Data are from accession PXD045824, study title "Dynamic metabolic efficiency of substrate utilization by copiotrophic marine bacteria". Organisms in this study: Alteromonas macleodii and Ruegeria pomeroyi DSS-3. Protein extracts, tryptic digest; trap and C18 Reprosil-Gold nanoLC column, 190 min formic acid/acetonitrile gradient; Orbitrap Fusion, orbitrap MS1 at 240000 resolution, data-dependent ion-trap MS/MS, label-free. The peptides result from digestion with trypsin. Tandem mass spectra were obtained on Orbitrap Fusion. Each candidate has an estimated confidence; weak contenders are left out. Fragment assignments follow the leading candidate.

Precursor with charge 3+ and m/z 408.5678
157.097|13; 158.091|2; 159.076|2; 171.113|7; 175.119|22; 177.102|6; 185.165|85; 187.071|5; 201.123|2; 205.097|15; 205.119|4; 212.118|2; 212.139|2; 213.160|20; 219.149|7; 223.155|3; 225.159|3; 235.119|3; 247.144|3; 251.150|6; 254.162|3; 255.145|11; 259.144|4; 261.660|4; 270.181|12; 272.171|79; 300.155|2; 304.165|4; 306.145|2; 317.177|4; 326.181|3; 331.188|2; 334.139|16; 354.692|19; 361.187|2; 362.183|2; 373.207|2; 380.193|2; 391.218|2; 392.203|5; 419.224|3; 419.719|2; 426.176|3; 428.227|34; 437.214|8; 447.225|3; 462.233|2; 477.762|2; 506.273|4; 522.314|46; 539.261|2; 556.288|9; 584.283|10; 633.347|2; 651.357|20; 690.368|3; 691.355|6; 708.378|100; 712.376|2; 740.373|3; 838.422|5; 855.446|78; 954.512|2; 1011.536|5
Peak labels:
| m/z | ion |
|---|---|
| 175.119 | y1+ +R |
| 272.171 | y2+ +P |
| 205.119 | y3++ +H |
| 522.314 | y4+ +L |
| 261.660 | y4++ |
| 651.357 | y5+ +E |
| 326.181 | y5++ |
| 708.378 | y6+ +G |
| 354.692 | y6++ |
| 855.446 | y7+ +F |
| 428.227 | y7++ |
| 954.512 | y8+ +V |
| 477.762 | y8++ |
| 1011.536 | y9+ +G |
| 506.273 | y9++ |
| 213.160 | b2+ +VL |
| 270.181 | b3+ +G |
| 158.091 | y1-NH3+ |
| 254.162 | y2-H2O+ |
| 255.145 | y2-NH3+ |
| 391.218 | y3-H2O+ |
| 392.203 | y3-NH3+ |
| 633.347 | y5-H2O+ |
| 317.177 | y5-H2O++ |
| 690.368 | y6-H2O+ |
| 691.355 | y6-NH3+ |
| 838.422 | y7-NH3+ |
| 419.224 | y7-H2O++ |
| 185.165 | a2+ |
| 157.097 | int. GV |
| 159.076 | int. GE-CO |
| 171.113 | int. LG |
| 177.102 | int. FG-CO |
| 187.071 | int. GE |
| 205.097 | int. FG |
| 219.149 | int. VF-CO |
| 223.155 | int. LH-CO |
| 235.119 | int. HP |
| 247.144 | int. VF |
| 251.150 | int. LH |
| 300.155 | int. GEL |
| 304.165 | int. GVF |
| 334.139 | int. FGE |
| 361.187 | int. GVFG |
| 362.183 | int. ELH-H2O |
| 380.193 | int. ELH |
| 437.214 | int. GELH |
| 447.225 | int. FGEL |
Assignment: VLGVFGELHPR 99%
PTMs: none
Theoretical neutral mass: 1222.6822 Da
Explained intensity: 93%
Bond coverage: 9 of 10
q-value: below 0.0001
Protein match: Phenylalanine--tRNA ligase beta subunit (pheT, Q5LMS3)
Position in protein: 657-667
Species: Ruegeria pomeroyi
Measured neutral mass: 1222.682 Da
Order taken from the database: V1-L2